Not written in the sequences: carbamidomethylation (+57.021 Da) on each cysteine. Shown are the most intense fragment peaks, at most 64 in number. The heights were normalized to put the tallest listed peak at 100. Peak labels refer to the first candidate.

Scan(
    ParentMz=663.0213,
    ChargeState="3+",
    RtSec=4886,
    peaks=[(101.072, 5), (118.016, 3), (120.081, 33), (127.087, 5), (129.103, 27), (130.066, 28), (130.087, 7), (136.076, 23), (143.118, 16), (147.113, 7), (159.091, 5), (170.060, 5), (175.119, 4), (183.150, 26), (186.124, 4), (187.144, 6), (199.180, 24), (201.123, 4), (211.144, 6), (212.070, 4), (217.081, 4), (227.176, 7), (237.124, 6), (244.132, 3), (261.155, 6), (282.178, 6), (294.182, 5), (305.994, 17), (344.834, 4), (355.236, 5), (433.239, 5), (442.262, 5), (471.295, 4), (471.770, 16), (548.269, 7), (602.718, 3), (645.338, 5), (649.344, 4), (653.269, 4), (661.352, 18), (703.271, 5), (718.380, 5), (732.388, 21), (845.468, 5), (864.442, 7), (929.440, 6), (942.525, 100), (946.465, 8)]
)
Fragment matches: 101.072 -> imm. Q, 120.081 -> imm. F, 129.103 -> y1-H2O+, 130.087 -> y1-NH3+, 147.113 -> y1+, 183.150 -> internal PI-CO, 199.180 -> a2+, 211.144 -> internal PI, 217.081 -> internal SE, 227.176 -> b2+, 244.132 -> y2-NH3+, 261.155 -> y2+, 355.236 -> b3+, 433.239 -> y4+, 442.262 -> b4+, 471.770 -> y9++, 548.269 -> y5+, 661.352 -> y6+, 718.380 -> b6+, 732.388 -> y7+, 845.468 -> y8+, 929.440 -> b8-NH3+, 942.525 -> y9+, 946.465 -> b8+
Putative peptide: LLQSEFNNVPIALDTANK, 0.99
PTMs: none
Elemental formula: C88H143N23O29
Calculated monoisotopic mass: 1986.0422 Da
Explained intensity: 67%
Cleavages seen: 13 of 17
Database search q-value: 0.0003
Protein match: Bifunctional carbon monoxide dehydrogenase/acetyl-CoA synthase, methyltransferase subunit (CD630_07270, Q189S6)
Taxon: Clostridioides difficile
Measured neutral mass: 1986.042 Da
Order taken from the database: E5-F6, T15-A16

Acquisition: Source organism: Clostridioides difficile 630. Recorded for this sample: strain: 630; material: spores; extract: total spore proteins, urea 8 M. The peptides come from proteins digested with trypsin. Data were collected with HCD fragmentation on Q Exactive HF.